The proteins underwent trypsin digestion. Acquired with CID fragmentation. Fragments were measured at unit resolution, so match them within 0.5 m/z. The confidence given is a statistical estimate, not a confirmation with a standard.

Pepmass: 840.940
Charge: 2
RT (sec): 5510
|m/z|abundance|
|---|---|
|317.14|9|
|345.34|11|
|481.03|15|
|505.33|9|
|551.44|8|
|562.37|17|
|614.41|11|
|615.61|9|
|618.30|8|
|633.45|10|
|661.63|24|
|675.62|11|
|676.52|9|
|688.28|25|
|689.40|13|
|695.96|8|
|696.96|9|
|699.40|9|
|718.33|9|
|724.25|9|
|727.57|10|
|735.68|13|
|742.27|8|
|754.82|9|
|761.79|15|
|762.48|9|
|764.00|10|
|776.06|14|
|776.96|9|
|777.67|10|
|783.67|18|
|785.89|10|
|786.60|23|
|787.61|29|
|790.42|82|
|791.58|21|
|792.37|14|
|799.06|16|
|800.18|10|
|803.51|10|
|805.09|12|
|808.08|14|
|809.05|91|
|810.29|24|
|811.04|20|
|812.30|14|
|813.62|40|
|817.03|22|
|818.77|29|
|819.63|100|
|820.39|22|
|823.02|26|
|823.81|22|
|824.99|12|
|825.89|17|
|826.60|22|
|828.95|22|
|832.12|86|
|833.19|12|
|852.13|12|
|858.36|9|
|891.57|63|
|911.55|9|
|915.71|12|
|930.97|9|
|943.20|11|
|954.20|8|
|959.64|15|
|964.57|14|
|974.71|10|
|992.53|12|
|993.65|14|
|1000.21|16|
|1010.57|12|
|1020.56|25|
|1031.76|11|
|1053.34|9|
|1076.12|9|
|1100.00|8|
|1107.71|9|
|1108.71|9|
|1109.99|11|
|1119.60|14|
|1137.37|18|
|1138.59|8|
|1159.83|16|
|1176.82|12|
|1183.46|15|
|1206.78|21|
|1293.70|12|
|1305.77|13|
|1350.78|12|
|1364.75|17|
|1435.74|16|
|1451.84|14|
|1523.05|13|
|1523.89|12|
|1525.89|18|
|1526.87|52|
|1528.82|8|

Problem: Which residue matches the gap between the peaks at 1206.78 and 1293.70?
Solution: The gap comes to 86.92. The residue that fits is serine (S), residue mass 87.03.

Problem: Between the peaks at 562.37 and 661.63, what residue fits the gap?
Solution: The difference is 99.26, which corresponds to valine (V), residue mass 99.07.

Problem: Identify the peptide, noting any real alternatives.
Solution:
1. [+229.1629]-SASSVEGPSGALYAR 0.99

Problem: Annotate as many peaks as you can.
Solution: 891.57: y9 | 1020.56: y10 | 1119.60: y11 | 1206.78: y12 | 1293.70: y13 | 1364.75: y14 | 317.14: b1 | 562.37: b4 | 661.63: b5 | 790.42: b6 | 1031.76: b9 | 1159.83: b11 | 1435.74: b13 | 505.33: y4-NH3 | 762.48: a6 | 633.45: a5 or y6-NH3 | 832.12: p-H2O^2+ | 791.58: b6 iso1